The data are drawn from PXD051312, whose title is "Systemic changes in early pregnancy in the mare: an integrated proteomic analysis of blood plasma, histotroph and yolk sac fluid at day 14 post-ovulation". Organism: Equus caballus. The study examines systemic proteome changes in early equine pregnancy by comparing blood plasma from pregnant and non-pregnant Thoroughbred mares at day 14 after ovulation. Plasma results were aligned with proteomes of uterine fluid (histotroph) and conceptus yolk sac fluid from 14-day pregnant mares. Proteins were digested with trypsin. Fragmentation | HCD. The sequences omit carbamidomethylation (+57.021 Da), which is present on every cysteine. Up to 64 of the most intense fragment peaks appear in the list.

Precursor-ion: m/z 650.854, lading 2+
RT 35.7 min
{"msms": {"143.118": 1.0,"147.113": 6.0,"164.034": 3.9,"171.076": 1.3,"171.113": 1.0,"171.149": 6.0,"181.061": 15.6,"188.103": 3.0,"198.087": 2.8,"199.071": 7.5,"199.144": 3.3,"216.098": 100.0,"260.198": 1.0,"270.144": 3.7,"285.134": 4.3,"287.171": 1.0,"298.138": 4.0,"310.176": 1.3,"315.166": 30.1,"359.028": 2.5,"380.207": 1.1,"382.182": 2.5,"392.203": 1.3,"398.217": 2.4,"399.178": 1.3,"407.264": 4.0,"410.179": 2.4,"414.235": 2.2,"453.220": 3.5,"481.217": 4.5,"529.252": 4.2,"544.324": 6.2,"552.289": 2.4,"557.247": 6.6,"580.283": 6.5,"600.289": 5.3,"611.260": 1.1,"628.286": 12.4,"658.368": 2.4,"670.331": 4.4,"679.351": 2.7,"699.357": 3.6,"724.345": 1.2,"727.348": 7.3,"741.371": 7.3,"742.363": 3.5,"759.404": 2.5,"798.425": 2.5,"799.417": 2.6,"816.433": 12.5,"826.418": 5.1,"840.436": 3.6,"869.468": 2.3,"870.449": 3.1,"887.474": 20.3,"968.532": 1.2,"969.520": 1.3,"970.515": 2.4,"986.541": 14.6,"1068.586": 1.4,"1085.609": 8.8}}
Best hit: SQVVAGTNHFIK, 99%
Mods: none
Molecular formula: C58H93N17O17
Calculated mass: 1299.6935 Da
Bonds covered: 10 of 11
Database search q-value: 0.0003
Measured neutral mass: 1299.693 Da
Stretches of unproven order: S1-Q2
Ions assigned:
216.098 b2
315.166 b3
887.474 y8
986.541 y9
816.433 y7
1085.609 y10
199.071 b2-NH3
544.324 y4
171.149 int VV-CO
147.113 y1
285.134 int HF
407.264 y3
298.138 b3-NH3
199.144 int VV
870.449 y8-NH3
188.103 a2
198.087 b2-H2O
799.417 y7-NH3
798.425 y7-H2O
658.368 y5
410.179 int GTNH
398.217 int HFI
869.468 y8-H2O
414.235 b4
1068.586 y10-NH3
399.178 int NHF
969.520 y9-NH3
968.532 y9-H2O
380.207 y6^2+
171.113 int VA
287.171 a3
143.118 int VA-CO
260.198 y2